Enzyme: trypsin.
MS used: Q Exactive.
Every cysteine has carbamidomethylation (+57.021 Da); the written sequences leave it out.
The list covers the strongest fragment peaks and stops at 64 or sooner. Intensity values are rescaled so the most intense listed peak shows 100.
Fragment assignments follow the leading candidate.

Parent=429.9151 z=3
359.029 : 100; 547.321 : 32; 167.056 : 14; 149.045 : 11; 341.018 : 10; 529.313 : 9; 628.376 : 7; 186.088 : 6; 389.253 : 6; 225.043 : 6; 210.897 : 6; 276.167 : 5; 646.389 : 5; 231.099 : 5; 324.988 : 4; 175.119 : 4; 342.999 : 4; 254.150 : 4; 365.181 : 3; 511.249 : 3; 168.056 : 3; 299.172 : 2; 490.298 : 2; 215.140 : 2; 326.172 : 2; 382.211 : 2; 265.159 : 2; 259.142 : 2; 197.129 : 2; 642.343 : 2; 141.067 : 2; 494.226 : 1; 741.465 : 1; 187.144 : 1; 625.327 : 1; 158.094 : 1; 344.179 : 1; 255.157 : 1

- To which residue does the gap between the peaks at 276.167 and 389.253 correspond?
  The gap is 113.086, which matches leucine or isoleucine (L/I), residue mass 113.084.

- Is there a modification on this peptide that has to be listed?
  No modification to report.

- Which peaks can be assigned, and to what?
  175.119 -> y1 +R; 276.167 -> y2 +T; 389.253 -> y3 +I; 490.298 -> y4 +T; 547.321 -> y5 +G; 646.389 -> y6 +V; 186.088 -> b2 +AN; 299.172 -> b3 +L; 642.343 -> b6 +TEL; 259.142 -> y2-NH3; 529.313 -> y5-H2O; 265.159 -> y5-H2O++; 628.376 -> y6-H2O; 741.465 -> y7-H2O; 382.211 -> b4-H2O; 511.249 -> b5-H2O; 158.094 -> a2

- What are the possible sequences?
  1) ANLTELVGTITR (near certain, 99%)

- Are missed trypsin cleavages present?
  No, none.